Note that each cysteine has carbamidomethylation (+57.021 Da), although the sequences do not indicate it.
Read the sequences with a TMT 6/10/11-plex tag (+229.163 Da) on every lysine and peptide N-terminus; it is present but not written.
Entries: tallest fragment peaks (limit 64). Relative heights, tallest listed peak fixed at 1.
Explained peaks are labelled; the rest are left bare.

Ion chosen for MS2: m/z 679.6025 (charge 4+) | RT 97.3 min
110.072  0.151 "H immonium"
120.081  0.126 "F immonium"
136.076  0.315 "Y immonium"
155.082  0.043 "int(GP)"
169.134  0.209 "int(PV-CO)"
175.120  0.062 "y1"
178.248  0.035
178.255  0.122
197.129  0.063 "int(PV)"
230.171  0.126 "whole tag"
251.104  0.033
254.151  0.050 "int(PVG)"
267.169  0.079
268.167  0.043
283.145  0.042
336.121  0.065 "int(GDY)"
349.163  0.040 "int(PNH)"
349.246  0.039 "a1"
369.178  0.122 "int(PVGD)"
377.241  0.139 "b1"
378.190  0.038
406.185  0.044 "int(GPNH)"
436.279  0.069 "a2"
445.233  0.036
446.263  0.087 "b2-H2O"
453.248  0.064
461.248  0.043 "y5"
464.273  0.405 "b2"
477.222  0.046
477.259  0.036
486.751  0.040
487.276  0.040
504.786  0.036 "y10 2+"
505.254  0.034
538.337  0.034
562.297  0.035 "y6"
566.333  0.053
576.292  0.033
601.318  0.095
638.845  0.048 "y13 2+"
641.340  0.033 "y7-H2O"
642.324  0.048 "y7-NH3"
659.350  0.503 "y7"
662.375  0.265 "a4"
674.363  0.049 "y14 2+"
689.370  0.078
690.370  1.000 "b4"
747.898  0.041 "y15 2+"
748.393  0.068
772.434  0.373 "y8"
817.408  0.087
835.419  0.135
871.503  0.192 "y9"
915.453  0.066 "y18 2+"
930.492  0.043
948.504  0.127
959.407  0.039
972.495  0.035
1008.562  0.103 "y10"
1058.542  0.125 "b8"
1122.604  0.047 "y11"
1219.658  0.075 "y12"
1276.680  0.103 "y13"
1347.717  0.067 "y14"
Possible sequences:
1. FSPEPVGDYFAGPNHVLPTGGTAR (prob. 0.99)
Error: +5.6 ppm
Intensity explained: 78%
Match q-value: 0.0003
Taxon: Desulfitobacterium hafniense

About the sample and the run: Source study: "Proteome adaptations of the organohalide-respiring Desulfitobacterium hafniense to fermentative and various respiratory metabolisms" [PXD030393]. Species sampled: Desulfitobacterium hafniense DCB-2. Sample details: strain: DCB-2; material: cells; extract: OFF-Gel peptide fraction; fraction: 05. The peptides come from proteins digested with trypsin. Acquisition: HCD on Orbitrap Fusion Lumos.